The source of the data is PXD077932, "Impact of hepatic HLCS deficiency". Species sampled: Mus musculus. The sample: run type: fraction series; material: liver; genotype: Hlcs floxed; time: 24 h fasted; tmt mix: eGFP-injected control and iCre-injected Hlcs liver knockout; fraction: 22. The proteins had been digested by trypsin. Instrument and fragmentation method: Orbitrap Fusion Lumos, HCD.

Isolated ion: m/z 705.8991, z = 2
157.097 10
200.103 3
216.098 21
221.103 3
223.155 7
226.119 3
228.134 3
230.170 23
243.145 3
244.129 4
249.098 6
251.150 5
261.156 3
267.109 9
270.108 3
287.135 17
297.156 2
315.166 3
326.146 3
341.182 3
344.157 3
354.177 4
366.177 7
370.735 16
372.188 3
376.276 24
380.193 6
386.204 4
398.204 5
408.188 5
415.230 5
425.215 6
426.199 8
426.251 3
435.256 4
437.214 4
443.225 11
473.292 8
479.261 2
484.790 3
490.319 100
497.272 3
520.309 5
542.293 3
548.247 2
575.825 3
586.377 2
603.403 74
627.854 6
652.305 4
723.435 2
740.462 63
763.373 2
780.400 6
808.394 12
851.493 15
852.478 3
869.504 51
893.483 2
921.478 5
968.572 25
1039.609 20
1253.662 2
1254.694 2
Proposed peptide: GVSQAVEHINK(+229.16)
Conf.: 99%
Chemical formula: C58[13C]4H104N17[15N]O19 | Intensity explained: 91% | Precursor neutral mass: 1409.784 Da
What each peak is:
157.097 10 b2
200.103 3 int(QA)
216.098 21 int(SQ)
221.103 3 ?
223.155 7 int(HI-28)
226.119 3 b3-18
228.134 3 int(IN)
230.170 23 whole tag
243.145 3 ?
244.129 4 b3
249.098 6 int(EH-18)
251.150 5 int(HI)
261.156 3 ?
267.109 9 int(EH)
270.108 3 ?
287.135 17 int(SQA)
297.156 2 int(VSQ-18)
315.166 3 int(VSQ)
326.146 3 ?
341.182 3 ?
344.157 3 ?
354.177 4 b4-18
366.177 7 int(VEH)
370.735 16 ?
372.188 3 b4
376.276 24 y1
380.193 6 int(EHI)
386.204 4 int(VSQA)
398.204 5 ?
408.188 5 ?
415.230 5 a5
425.215 6 b5-18
426.199 8 b5-17
426.251 3 y5-18^2
435.256 4 y5^2
437.214 4 int(AVEH)
443.225 11 b5
473.292 8 y2-17
479.261 2 int(VEHI)
484.790 3 y6^2
490.319 100 y2
497.272 3 ?
520.309 5 y7^2
542.293 3 b6
548.247 2 ?
575.825 3 y8-17^2
586.377 2 y3-17
603.403 74 y3
627.854 6 y9^2
652.305 4 ?
723.435 2 y4-17
740.462 63 y4
763.373 2 ?
780.400 6 a8
808.394 12 b8
851.493 15 y5-18
852.478 3 y5-17
869.504 51 y5
893.483 2 a9
921.478 5 b9
968.572 25 y6
1039.609 20 y7
1253.662 2 ?
1254.694 2 y9